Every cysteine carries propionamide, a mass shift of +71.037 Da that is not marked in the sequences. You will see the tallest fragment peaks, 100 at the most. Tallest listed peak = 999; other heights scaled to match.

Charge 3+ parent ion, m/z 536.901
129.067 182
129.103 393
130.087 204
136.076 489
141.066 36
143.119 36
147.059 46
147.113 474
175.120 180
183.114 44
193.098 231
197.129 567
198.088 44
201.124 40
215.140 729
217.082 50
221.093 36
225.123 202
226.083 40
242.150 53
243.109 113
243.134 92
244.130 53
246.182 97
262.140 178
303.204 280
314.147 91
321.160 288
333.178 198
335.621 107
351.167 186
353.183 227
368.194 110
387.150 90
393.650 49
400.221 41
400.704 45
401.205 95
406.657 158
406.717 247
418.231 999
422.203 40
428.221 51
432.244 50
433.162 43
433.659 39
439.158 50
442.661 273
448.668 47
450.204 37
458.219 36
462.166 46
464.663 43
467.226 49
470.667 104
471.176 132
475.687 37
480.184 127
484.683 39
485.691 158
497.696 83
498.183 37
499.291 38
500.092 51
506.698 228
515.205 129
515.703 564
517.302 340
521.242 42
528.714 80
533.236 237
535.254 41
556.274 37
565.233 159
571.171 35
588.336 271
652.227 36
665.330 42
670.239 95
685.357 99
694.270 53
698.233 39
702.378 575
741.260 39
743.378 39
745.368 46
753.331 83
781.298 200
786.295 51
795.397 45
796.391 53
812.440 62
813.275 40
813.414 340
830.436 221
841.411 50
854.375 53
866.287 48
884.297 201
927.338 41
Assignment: IIHEDGYSEDECK, high
Elemental formula: C67H101N17O27S
Theoretical neutral mass: 1607.6774 Da
Intensity explained: 17%
Cleavages seen: 7 of 12
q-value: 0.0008
Protein: Guanine nucleotide-binding protein G(i) subunit alpha-3 (GNAI3, P08754)
Residues: 55-67
Protein's organism: Homo sapiens
Order not shown by the fragments: I1-G6
Identified fragments: 129.103 = y1-H2O+, 130.087 = y1-NH3+, 136.076 = immonium Y, 147.113 = y1+, 321.160 = y2+, 450.204 = y3+, 458.219 = b8++, 565.233 = y4+, 665.330 = b6+, 694.270 = y5+, 781.298 = y6+, 927.338 = y7-NH3+

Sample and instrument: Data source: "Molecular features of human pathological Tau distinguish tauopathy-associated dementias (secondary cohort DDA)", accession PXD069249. The sample was obtained from Homo sapiens. Sample details: material: brain tissue, Brodmann area 39; extract: sarkosyl-insoluble fraction; clinical group: progressive supranuclear palsy. Proteolysis: trypsin. Fragmentation by HCD; spectra measured on Q Exactive HF.